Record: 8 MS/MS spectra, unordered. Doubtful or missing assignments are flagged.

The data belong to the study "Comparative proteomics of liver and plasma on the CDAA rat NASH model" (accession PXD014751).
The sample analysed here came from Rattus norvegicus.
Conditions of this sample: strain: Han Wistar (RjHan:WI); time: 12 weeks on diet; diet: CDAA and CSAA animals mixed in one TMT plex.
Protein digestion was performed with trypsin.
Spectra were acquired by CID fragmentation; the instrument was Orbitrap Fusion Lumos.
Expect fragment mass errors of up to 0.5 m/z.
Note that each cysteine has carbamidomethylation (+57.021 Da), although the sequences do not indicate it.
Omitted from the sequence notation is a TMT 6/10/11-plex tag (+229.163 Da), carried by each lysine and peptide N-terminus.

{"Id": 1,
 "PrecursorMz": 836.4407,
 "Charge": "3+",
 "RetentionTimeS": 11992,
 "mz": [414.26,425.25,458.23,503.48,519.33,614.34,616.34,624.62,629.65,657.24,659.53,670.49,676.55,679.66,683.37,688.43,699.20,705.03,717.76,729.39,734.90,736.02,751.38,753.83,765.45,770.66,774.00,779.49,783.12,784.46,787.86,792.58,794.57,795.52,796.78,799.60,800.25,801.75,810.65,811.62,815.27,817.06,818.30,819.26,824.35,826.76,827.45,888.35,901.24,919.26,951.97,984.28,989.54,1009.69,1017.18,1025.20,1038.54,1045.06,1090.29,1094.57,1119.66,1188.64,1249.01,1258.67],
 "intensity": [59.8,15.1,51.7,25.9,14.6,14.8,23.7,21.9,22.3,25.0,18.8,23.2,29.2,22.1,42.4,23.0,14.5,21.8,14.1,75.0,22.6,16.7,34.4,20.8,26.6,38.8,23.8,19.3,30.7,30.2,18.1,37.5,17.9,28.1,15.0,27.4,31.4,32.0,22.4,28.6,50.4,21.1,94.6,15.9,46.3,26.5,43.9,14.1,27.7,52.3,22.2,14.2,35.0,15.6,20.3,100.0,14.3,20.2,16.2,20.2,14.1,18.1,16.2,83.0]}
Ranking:
* IDPDAIPSPIQVIEDDRNNR selected as M+1 (20%)
* LDPDAIPSPIQVIEDDRNNR selected as M+1 (20%)
Peak annotations (first sequence):
1258.67,y10
734.90,y12++
919.26,y16++
1025.20,y18++
458.23,b2
670.49,b4
1038.54,b8
657.24,y5-NH3
729.39,b12-H2O++

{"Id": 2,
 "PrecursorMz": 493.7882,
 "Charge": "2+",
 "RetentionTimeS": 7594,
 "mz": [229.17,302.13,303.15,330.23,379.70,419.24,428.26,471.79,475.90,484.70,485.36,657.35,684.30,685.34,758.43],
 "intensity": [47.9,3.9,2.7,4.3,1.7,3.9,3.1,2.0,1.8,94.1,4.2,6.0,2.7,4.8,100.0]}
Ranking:
* VAEQTPL (55%)
Peak annotations:
229.17,y2
330.23,y3
657.35,b4
758.43,b5
484.70,p-H2O++

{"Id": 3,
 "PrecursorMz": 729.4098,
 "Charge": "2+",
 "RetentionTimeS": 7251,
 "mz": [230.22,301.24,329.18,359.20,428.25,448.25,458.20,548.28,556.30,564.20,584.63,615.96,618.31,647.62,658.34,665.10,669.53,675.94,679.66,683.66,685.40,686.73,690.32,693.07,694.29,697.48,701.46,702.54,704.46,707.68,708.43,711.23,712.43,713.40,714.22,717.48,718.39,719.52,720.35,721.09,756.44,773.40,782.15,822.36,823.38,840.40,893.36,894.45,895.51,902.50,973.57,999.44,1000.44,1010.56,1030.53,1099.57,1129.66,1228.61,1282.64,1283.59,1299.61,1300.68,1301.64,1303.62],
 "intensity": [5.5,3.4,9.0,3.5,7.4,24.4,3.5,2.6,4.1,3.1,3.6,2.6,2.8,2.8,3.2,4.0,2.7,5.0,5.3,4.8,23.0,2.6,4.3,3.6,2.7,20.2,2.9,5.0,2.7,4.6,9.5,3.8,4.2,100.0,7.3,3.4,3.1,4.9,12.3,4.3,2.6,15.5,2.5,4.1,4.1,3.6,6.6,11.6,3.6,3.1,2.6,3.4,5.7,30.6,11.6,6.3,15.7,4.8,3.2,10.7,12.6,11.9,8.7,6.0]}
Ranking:
* VVGAEPLDSSVR (99%)
Peak annotations:
448.25,y4
773.40,y7
902.50,y8
973.57,y9
1030.53,y10
1129.66,y11
329.18,b1
428.25,b2
685.40,b5
895.51,b7
1010.56,b8
1283.59,b11
658.34,y6-H2O
756.44,y7-NH3
301.24,a1
720.35,p-H2O++

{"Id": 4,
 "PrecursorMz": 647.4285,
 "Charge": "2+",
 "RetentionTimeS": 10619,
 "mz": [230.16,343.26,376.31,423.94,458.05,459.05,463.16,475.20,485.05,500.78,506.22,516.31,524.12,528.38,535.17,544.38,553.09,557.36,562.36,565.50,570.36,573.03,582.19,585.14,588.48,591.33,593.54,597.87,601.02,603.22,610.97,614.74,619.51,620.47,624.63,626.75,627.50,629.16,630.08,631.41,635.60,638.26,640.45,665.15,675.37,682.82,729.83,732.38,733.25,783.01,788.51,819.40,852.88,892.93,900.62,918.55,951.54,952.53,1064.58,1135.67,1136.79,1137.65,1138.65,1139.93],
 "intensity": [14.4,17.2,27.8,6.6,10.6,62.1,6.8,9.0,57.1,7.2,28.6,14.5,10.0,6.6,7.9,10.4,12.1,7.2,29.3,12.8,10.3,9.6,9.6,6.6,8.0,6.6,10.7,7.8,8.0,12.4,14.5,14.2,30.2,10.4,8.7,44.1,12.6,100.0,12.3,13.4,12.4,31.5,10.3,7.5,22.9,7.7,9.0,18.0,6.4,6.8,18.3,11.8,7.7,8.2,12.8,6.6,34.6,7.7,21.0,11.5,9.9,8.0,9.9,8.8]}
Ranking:
* LYIISVK (99%)
Peak annotations:
376.31,y1
475.20,y2
562.36,y3
675.37,y4
788.51,y5
951.54,y6
343.26,b1
506.22,b2
619.51,b3
732.38,b4
819.40,b5
918.55,b6
544.38,y3-H2O
900.62,b6-H2O
591.33,a3
638.26,p-H2O++
620.47,b3 isotope
733.25,b4 isotope
952.53,y6 isotope

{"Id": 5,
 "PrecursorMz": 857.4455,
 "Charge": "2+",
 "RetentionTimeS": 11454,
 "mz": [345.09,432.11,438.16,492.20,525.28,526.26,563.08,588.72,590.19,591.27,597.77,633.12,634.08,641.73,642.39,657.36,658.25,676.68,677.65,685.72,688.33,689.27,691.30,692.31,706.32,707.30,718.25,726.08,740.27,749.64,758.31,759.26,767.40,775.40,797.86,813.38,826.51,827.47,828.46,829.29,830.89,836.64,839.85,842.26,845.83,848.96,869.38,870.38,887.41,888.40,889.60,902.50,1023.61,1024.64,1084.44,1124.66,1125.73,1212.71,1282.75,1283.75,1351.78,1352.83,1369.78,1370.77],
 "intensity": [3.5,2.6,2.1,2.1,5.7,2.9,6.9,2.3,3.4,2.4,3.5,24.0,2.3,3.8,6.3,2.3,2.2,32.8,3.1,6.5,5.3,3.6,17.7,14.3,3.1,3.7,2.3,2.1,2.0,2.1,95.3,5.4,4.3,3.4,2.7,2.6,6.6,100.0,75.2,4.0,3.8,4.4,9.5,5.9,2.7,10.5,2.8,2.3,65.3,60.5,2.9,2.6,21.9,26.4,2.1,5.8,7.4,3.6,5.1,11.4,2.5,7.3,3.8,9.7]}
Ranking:
* ALDQGIPVTSASYY (90%)
Peak annotations:
345.09,y2
432.11,y3
590.19,y5
691.30,y6
887.41,y8
657.36,b4
827.47,b6
1023.61,b8
1124.66,b9
1282.75,b11
1369.78,b12
869.38,y8-H2O
1351.78,b12-H2O

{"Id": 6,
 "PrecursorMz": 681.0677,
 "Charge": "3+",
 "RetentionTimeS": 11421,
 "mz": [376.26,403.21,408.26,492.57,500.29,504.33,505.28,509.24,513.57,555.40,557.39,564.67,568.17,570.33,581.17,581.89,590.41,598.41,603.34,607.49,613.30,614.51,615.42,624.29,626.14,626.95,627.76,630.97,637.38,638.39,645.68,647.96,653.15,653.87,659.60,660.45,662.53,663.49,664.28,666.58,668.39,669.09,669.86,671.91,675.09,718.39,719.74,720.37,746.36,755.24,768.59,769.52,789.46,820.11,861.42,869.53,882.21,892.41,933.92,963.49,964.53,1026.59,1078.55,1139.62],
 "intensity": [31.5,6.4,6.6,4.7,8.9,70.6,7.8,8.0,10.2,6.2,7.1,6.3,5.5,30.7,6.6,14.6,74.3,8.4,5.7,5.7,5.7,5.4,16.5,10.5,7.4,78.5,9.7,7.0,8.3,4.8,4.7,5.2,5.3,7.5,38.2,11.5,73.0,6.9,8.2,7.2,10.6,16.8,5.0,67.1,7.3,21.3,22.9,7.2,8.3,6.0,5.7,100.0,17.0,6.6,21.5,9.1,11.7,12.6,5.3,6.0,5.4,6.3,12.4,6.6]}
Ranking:
* TILPNEELIADVQK (90%)
Peak annotations:
376.26,y1
504.33,y2
603.34,y3
718.39,y4
789.46,y5
637.38,y9++
557.39,b3
768.59,b5
1026.59,b7
1139.62,b8
570.33,b8++
626.95,b9++
662.53,b10++
719.74,b11++
769.52,b12++
869.53,a6
505.28,y2 isotope

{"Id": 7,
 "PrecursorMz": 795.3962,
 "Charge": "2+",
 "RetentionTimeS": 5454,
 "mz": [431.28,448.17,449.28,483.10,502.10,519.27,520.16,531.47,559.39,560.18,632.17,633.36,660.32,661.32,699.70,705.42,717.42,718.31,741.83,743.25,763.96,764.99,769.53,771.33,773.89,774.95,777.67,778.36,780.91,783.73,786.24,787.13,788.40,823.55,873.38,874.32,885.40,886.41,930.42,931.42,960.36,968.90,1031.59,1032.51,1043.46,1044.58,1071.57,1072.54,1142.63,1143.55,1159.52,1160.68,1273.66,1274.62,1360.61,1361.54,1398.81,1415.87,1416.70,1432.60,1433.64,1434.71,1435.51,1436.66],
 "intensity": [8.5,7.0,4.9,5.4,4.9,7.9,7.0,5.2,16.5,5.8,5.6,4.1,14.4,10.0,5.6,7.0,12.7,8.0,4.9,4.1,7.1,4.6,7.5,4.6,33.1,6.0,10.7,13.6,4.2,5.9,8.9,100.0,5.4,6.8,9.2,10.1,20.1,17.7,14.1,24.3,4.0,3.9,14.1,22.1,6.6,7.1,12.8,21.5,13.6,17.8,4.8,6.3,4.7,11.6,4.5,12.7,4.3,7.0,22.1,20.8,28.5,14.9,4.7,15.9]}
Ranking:
* SNQTGPAWAGSER (99%)
Peak annotations:
448.17,y4
519.27,y5
705.42,y6
873.38,y8
930.42,y9
1031.59,y10
1159.52,y11
1273.66,y12
431.28,b2
559.39,b3
660.32,b4
717.42,b5
885.40,b7
1071.57,b8
1142.63,b9
1415.87,b12
1398.81,b12-NH3
531.47,a3
786.24,p-H2O++

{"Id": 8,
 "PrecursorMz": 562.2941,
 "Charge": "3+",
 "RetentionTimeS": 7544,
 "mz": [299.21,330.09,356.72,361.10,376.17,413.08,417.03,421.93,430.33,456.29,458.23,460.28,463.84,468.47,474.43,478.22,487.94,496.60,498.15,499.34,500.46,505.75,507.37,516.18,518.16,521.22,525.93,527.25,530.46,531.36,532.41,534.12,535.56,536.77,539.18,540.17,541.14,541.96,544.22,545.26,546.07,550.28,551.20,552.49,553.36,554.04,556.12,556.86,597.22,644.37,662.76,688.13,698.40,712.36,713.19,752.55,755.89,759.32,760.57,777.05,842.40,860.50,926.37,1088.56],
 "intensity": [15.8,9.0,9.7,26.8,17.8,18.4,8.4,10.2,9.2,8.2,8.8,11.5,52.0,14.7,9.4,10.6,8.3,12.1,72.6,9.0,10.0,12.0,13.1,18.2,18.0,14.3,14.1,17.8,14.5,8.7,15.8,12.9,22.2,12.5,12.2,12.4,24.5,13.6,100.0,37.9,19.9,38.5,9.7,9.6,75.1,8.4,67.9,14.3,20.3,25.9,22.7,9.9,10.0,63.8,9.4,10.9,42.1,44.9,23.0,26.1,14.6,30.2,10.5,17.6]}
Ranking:
* DLSVDTLDVHADR (99%)
Peak annotations:
361.10,y3
498.15,y4
597.22,y5
299.21,y5++
712.36,y6
356.72,y6++
413.08,y7++
926.37,y8
463.84,y8++
521.22,y9++
458.23,b2
644.37,b4
759.32,b5
860.50,b6
1088.56,b8
662.76,b10++
698.40,b11++
755.89,b12++
527.25,b3-H2O
842.40,b6-H2O
478.22,b7-H2O++
499.34,y4 isotope
713.19,y6 isotope